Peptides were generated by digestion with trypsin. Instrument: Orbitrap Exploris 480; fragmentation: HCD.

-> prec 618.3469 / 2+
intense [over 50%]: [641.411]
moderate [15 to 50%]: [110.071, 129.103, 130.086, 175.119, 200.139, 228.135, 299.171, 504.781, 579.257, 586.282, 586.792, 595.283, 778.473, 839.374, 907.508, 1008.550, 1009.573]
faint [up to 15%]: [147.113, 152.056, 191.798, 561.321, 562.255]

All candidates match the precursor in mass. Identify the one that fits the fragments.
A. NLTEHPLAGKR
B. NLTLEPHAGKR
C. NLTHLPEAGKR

Answer: A

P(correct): 0.99
Fragment ions: [(641.411, "y6+"), (200.139, "a2+"), (110.071, "Imm-H"), (778.473, "y7+"), (1008.550, "y9+"), (228.135, "b2+"), (175.119, "y1+"), (907.508, "y8+"), (595.283, "b5+"), (504.781, "y9++"), (561.321, "y10++")]